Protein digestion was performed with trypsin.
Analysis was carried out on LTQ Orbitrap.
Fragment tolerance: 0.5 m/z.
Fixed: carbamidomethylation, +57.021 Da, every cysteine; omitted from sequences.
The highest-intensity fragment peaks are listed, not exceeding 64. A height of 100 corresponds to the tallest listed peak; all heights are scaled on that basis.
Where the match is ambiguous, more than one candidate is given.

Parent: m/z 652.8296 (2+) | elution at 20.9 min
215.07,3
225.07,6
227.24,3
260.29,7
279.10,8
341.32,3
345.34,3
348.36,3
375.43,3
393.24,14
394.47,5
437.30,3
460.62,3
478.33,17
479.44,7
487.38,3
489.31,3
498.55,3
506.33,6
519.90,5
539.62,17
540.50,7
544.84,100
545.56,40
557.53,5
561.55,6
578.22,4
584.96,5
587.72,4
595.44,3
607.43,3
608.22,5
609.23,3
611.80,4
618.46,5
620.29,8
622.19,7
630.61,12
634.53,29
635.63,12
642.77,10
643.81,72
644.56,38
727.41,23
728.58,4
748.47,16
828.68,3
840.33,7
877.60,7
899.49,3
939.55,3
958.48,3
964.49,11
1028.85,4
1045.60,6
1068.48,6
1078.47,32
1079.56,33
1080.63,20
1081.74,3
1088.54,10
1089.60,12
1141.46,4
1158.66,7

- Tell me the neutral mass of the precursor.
  The calculation (m/z − 1.00728) × 2 returns 1303.645 Da.

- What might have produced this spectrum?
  {"ILNSEQCAELK": "99%"}

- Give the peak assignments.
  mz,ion
260.29,y2
620.29,y5
748.47,y6
877.60,y7
964.49,y8
1078.47,y9
227.24,b2
341.32,b3
557.53,b5
1045.60,b9
1158.66,b10
899.49,b8-17
539.62,y9^2 or b5-18
643.81,p-18^2

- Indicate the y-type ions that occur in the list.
  y2, y5, y6, y7, y8 and y9.